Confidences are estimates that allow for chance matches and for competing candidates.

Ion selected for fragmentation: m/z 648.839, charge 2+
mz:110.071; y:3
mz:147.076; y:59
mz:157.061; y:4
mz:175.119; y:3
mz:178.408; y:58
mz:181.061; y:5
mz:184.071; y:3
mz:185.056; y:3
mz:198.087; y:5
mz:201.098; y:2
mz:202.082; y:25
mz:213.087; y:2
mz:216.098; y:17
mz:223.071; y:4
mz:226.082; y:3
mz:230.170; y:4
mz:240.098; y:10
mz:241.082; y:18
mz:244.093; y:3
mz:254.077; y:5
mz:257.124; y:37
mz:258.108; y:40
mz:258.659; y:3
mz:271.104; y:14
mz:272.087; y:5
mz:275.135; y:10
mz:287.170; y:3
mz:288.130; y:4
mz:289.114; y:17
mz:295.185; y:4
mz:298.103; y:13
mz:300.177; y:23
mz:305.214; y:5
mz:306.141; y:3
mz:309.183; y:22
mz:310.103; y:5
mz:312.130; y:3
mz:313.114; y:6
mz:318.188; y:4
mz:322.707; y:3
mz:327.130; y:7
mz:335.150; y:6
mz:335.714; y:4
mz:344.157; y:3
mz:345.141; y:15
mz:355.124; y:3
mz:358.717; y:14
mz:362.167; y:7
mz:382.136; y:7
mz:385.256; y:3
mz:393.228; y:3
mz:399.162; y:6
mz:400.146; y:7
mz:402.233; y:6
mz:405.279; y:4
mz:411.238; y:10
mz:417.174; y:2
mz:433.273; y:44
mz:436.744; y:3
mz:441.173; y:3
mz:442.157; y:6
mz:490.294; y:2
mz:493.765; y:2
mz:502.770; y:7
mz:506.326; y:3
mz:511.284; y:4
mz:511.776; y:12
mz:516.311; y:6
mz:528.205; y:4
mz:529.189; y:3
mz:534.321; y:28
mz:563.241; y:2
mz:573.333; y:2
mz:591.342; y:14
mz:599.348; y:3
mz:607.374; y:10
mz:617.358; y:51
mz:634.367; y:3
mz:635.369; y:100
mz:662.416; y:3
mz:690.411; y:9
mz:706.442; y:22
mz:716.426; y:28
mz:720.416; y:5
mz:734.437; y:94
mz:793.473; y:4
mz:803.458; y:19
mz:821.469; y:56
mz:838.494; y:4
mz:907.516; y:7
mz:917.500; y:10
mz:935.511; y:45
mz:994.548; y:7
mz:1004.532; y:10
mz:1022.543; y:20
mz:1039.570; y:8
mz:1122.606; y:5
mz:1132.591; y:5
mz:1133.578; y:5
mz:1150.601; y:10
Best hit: [TMTpro]-QTTVSNSQQ
Conf.: very high, 99%
Calculated mass: 1295.6642 Da
Source protein: 14-3-3 protein beta/alpha (YWHAB, P31946)
Position in protein: 141-149
Taxon: Homo sapiens
Order not shown by the fragments: none
Fragment assignments:
147.076 y1
275.135 y2
362.167 y3
563.241 y5
433.273 b1
534.321 b2
635.369 b3
734.437 b4
821.469 b5
935.511 b6
1022.543 b7
1150.601 b8
257.124 y2-H2O
258.108 y2-NH3
344.157 y3-H2O
345.141 y3-NH3
516.311 b2-H2O
617.358 b3-H2O
716.426 b4-H2O
803.458 b5-H2O
917.500 b6-H2O
1004.532 b7-H2O
1132.591 b8-H2O
1133.578 b8-NH3
405.279 a1
506.326 a2
607.374 a3
706.442 a4
793.473 a5
907.516 a6
994.548 a7
1122.606 a8
184.071 internal SN-H2O
198.087 internal SQ-H2O
202.082 internal SN
216.098 internal SQ
271.104 internal SNS-H2O
289.114 internal SNS
417.174 internal SNSQ
305.214 whole tag

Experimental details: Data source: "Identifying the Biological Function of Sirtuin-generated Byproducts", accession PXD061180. Organism of origin: Homo sapiens. Conditions of this sample: strain: HCT116; material: cell lysate; extract: soluble fraction after 48-58 °C heat gradient; multiplexed treatments: water control, O-acetyl-ADP-ribose, ADP-ribose, nicotinamide, NAD, AMP (1 mM each). The proteins were cleaved with trypsin. Note that the data were acquired on Orbitrap Fusion Lumos with HCD fragmentation.